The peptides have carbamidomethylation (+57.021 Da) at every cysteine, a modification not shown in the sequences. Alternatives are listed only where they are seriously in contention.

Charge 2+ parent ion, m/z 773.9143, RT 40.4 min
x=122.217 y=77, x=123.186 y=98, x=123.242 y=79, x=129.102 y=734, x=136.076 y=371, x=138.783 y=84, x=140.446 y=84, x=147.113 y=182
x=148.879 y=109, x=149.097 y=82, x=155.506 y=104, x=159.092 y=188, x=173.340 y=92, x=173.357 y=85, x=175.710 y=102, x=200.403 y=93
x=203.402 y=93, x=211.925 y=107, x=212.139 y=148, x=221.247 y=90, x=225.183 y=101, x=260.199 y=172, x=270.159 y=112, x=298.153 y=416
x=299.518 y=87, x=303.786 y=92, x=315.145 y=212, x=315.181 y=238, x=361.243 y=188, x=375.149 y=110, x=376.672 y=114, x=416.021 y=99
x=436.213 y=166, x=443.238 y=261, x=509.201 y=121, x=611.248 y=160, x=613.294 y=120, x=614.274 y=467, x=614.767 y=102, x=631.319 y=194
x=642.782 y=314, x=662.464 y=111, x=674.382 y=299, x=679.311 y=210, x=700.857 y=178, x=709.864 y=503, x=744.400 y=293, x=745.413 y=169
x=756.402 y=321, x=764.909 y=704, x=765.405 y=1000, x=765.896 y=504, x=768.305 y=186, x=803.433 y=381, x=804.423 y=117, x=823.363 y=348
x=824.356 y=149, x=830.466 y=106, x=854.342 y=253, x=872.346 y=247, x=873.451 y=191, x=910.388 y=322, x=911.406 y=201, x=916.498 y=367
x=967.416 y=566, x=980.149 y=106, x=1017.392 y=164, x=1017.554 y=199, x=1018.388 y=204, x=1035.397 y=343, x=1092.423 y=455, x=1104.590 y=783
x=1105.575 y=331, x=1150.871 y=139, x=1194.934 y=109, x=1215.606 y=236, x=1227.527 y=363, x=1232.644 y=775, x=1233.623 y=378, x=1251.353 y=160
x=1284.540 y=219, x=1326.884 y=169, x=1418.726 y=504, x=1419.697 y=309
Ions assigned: 147.113 -> y1+ +K | 260.199 -> y2+ +I | 361.243 -> y3+ +T | 674.382 -> y6+ +ANQ | 803.433 -> y7+ +E | 916.498 -> y8+ +I | 1017.554 -> y9+ +T | 1104.590 -> y10+ +S | 1232.644 -> y11+ +Q | 1418.726 -> y12+ +W | 709.864 -> y12++ | 315.181 -> b2+ +KW | 443.238 -> b3+ +Q | 631.319 -> b5+ +ST | 744.400 -> b6+ +I | 873.451 -> b7+ +E | 700.857 -> b12++ | 129.102 -> y1-H2O+ | 1215.606 -> y11-NH3+ | 298.153 -> b2-NH3+ | 764.909 -> parent-H2O++ | 765.405 -> parent-NH3++ | 315.145 -> int WQ | 159.092 -> immonium W
Candidate peptides: {"KWQSTIEANQTIK": "99%"}
Monoisotopic mass: 1545.8151 Da
Matched intensity: 45%
Taxon: Schizosaccharomyces pombe
Neutral mass: 1545.814 Da
Residues whose order the peaks leave open: A8-Q10

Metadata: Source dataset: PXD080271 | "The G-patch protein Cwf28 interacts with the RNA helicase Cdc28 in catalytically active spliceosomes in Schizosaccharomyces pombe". Organism(s): Schizosaccharomyces pombe. Recorded for this sample: strain: h- cwf28-TAP::KanMX4; genotype: Cwf28 C-terminally TAP-tagged; material: tandem affinity purification eluate from cells; treatment: bait: Cwf28-TAP; medium: YE + 5S, 32 °C; extract: tandem affinity purification, tryptic digest. The proteins underwent trypsin digestion. Instrument: LTQ Orbitrap Elite; fragmentation: HCD.